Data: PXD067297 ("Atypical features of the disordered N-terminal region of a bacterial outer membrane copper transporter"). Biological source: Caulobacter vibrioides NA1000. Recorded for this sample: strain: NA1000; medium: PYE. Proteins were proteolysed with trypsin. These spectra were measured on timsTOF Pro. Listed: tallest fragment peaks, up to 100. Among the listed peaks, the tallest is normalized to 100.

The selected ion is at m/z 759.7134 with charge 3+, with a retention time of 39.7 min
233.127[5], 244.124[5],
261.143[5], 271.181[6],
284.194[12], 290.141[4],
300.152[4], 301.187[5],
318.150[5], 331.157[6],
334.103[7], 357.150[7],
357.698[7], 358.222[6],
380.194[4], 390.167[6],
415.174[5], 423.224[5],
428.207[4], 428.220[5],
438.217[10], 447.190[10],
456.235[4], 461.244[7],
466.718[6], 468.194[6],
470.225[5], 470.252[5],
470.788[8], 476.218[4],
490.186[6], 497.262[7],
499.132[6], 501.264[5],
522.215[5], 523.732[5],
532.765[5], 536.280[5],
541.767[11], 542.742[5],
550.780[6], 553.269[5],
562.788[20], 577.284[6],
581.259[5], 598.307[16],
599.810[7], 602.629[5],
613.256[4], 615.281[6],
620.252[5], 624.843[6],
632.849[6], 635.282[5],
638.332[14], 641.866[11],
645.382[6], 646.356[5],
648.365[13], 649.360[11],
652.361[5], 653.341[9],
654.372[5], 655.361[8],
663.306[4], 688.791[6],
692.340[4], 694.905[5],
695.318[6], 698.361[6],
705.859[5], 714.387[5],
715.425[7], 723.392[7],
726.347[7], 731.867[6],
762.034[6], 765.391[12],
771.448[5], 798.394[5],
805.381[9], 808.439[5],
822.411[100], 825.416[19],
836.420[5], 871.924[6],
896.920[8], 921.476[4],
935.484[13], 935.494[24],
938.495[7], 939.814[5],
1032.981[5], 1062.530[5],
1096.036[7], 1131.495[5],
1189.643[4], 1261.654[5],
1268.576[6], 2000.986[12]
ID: VIAGGANNQLADAM[Oxidation]IGQTVFDR
Chance of being right: 99%
Competing matches: none in contention
Mods: oxidation on M14 | Monoisotopic mass: 2276.1219 Da | Error: -1.6 ppm | Backbone bonds with an ion: 12 of 21 | Neutral mass: 2276.118 Da
Labelled peaks: {"284.194": "b3", "290.141": "y2", "300.152": "LAD internal", "334.103": "DAM[Oxidation] internal", "357.150": "NNQ internal", "447.190": "DAM[Oxidation]I internal", "532.765": "y9-H2O++", "536.280": "y4", "541.767": "y9++", "577.284": "y10++", "765.391": "y6", "805.381": "y7-NH3", "822.411": "y7", "825.416": "b9", "921.476": "b10-NH3", "935.494": "y8", "938.495": "b10", "1032.981": "y20++", "1268.576": "y11"}